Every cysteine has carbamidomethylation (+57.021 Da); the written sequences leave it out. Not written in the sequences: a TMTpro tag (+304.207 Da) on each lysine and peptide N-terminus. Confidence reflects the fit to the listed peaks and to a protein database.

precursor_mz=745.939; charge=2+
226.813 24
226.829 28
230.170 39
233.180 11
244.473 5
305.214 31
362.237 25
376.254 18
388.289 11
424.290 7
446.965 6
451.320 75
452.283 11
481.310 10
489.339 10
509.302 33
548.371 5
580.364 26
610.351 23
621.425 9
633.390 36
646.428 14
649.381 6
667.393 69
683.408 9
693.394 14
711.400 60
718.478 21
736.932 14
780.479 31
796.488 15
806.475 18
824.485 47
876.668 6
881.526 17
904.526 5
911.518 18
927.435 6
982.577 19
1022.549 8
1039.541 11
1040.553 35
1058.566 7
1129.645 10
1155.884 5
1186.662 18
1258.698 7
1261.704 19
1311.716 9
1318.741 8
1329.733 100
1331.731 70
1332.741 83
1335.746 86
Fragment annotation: y1 (451.320), y2 (580.364), y3 (667.393), y4 (780.479), y5 (881.526), y6 (982.577), y7 (1129.645), b1 (362.237), b2 (509.302), b3 (610.351), b4 (711.400), b5 (824.485), b6 (911.518), b7 (1040.553), y3-18 (649.381), b4-18 (693.394), b5-18 (806.475), b7-18 (1022.549), a2 (481.310), a4 (683.408), a5 (796.488), precursor-18^2 (736.932), cleaved tag (305.214)
First choice: GFTTISEK, probability 99%
PTMs: only the fixed ones
Formula: C55[13C]14H113N11[15N]4O20
Theoretical neutral mass: 1489.8637 Da
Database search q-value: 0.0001
Source protein: Adenylate cyclase (cyaK, Q6MJX6)

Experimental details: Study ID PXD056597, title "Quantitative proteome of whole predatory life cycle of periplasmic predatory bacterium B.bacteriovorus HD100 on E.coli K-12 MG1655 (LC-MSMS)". Taxonomy: Bdellovibrio bacteriovorus HD100. Protease used: trypsin. Measurements were performed with Orbitrap Fusion Lumos as the instrument.